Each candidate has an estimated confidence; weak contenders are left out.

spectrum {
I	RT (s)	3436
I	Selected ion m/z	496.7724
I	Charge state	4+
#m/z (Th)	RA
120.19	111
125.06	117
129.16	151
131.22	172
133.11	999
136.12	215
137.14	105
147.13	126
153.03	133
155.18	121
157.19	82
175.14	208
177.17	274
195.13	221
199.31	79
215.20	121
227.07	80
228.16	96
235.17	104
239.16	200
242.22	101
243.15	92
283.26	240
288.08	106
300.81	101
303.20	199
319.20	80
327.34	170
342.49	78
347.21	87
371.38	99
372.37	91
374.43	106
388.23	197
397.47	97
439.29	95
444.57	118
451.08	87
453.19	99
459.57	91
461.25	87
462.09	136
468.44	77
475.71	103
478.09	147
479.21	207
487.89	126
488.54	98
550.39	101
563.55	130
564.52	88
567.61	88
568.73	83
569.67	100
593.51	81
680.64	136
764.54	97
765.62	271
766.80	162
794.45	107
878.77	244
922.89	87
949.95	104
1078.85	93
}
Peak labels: 175.14 is y1 +R | 303.20 is y2 +K | 563.55 is y4 +FL | 765.62 is y6 +SD | 878.77 is y7 +L | 475.71 is y8^2+ +A | 1078.85 is y9 +E | 242.22 is b2 +IQ | 680.64 is b6 | 120.19 is Imm-F | 766.80 is y6 isotope
What it could be: {"IQARPNPEEALSDFLKR": "99%"}
Chemical formula: C87H142N26O27 | Backbone bonds with an ion: 9 of 16 | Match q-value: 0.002 | From protein: Dehydrogenase/reductase SDR family member 6 (BDH2, A0A8D1NLI5) | Location: 189-205 | Order taken from the database: I1-Q2, A3-N6, P7-E8, S12-D13, F14-L15

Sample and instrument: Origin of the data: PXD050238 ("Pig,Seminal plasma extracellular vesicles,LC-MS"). Sample origin: Sus scrofa domesticus. Sample conditions: strain: Yorkshire; material: seminal plasma extracellular vesicles; extract: ultracentrifugation-isolated vesicles, urea lysis, FASP trypsin digest. For digestion, trypsin was used. Spectra from Orbitrap Fusion, fragmentation method HCD. The fragment scans are low resolution (about ±0.5 m/z).